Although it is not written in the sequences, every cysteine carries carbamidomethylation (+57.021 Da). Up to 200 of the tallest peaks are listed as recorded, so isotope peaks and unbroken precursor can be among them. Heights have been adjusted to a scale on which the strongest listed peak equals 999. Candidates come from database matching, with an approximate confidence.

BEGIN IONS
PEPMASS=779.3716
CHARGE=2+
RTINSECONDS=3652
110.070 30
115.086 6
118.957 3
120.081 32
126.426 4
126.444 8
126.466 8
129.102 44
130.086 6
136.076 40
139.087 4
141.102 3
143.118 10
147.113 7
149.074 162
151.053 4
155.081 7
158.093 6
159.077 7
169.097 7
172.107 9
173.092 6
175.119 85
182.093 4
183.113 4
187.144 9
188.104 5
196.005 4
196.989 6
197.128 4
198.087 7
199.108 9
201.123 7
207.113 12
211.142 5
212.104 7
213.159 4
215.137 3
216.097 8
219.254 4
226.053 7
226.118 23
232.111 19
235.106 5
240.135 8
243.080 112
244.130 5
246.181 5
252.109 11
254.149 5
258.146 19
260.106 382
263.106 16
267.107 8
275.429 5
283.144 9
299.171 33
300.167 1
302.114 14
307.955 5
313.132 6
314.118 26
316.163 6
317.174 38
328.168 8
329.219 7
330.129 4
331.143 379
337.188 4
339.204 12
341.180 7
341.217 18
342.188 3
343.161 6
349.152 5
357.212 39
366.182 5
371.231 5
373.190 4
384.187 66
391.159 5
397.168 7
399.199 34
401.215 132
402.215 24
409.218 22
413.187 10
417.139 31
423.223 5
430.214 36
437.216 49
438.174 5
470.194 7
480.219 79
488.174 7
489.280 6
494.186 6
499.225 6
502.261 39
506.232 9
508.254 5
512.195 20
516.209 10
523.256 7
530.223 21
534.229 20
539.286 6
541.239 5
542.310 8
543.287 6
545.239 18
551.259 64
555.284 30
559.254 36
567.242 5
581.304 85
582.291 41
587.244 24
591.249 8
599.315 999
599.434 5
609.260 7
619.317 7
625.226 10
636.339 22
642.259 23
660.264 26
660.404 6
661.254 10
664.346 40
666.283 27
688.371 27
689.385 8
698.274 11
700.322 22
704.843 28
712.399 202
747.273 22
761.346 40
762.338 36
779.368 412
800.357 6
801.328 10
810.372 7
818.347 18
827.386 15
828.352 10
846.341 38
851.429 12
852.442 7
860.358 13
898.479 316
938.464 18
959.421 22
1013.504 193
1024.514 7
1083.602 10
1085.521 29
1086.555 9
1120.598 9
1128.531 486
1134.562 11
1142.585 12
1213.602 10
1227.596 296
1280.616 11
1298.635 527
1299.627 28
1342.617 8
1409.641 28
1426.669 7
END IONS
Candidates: {"MQAVDDWIPTPER": 0.99}
PTMs: none
Elemental formula: C68H104N18O22S
Theoretical neutral mass: 1556.7293 Da
Mass error: -0.4 ppm
Share of listed intensity explained: 74%
Bond coverage: 10 of 12
Protein: Elongation factor Tu (SMACR_02588, A0A8S8ZRP3)
Taxon: Sordaria macrospora
Precursor neutral mass: 1556.729 Da
Peptide ends: one end was not made by the enzyme
Residues the ladder does not order: M1-Q2, P11-E12
Identified fragments:
158.093: y(1)-NH3
175.119: y(1)
199.108: internal PT
211.142: internal IP
232.111: a(2)
243.080: b(2)-NH3
260.106: b(2)
299.171: internal QAV
302.114: internal DW
313.132: b(3)-H2O
314.118: b(3)-NH3
330.129: internal VDD
331.143: b(3)
384.187: y(3)-NH3
401.215: y(3)
402.215: a(4)
413.187: b(4)-NH3
417.139: internal DDW
430.214: b(4)
502.261: y(4)
516.209: internal VDDW
530.223: internal DDWI
545.239: b(5)
581.304: y(5)-H2O
582.291: y(5)-NH3
599.315: y(5)
642.259: b(6)-H2O
660.264: b(6)
704.843: y(12)-H2O²⁺
712.399: y(6)
779.368: prec²⁺
818.347: a(7)
846.341: b(7)
898.479: y(7)
959.421: b(8)
1013.504: y(8)
1128.531: y(9)
1227.596: y(10)
1280.616: y(11)-H2O
1298.635: y(11)

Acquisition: The sample analysed here came from Sordaria macrospora. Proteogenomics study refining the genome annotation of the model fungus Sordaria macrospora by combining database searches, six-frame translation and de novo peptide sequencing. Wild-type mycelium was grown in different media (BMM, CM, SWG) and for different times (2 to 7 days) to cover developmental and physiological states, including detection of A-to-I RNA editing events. Experimental condition: strain: R19027 (wild type); genotype: wild type; genome: PRJNA391581; material: mycelium; time: 7 days; medium: BMM liquid medium; method: trypsin digestion, pH 8. The protease here was trypsin.